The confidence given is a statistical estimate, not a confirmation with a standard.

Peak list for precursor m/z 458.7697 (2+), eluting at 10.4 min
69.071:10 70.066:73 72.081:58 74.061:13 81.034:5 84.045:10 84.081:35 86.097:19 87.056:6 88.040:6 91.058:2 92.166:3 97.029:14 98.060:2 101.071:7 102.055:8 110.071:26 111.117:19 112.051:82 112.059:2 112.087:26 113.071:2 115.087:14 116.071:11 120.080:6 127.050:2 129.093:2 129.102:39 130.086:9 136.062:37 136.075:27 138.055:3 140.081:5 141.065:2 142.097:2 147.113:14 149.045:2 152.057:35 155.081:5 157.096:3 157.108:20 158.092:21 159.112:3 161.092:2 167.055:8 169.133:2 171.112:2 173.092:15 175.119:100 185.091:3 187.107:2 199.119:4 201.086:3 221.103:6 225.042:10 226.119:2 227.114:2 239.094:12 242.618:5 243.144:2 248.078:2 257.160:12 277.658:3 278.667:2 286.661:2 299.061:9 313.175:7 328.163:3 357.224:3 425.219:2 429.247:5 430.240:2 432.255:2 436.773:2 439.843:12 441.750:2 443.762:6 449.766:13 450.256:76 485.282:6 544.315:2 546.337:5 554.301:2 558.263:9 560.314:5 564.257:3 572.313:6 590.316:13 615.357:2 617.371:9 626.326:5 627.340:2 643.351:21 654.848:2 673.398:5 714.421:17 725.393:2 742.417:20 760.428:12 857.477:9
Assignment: RSIQSAVR - 99%
Modifications: none | Calculated mass: 915.5250 Da | Precursor error: -0.2 ppm | Share of listed intensity explained: 41% | Source protein: Small ribosomal subunit protein uS3 (rpsC, B8H4E0) | Residues: 136-143 | Neutral mass: 915.525 Da | Order taken from the database: none
Peak labels: 175.119: y1, 450.256: prec-NH3²⁺, 72.081: imm V, 112.087: imm R-NH3, 643.351: b6, 158.092: y1-NH3, 742.417: b7, 157.108: y1-H2O, 86.097: imm L/I, 714.421: a7, 449.766: prec-H2O²⁺, 760.428: y7, 257.160: y2-NH3, 84.045: imm Q-NH3, 313.175: b6-H2O²⁺, 101.071: imm Q, 485.282: b4, 572.313: b5, 626.326: b6-NH3, 560.314: y5, 673.398: y6, 277.658: b5-H2O²⁺, 357.224: b3, 615.357: a6, 725.393: b7-NH3, 554.301: b5-H2O, 286.661: b5²⁺, 227.114: b2-NH3, 544.315: a5, 432.255: y4, 243.144: b4²⁺

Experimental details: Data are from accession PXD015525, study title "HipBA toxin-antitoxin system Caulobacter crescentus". The biological source of the sample is Caulobacter vibrioides NA1000. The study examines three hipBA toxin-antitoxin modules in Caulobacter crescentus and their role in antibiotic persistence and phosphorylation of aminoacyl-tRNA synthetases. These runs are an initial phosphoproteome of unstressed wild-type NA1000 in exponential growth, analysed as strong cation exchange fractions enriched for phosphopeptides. Recorded for this sample: strain: NA1000; material: cells; genotype: wild type; time: exponential phase; medium: PYE; extract: SCX fraction, IMAC phosphopeptide enrichment. The enzyme used for digestion was trypsin. The peptide ions were fragmented by HCD; the mass spectrometer was Q Exactive.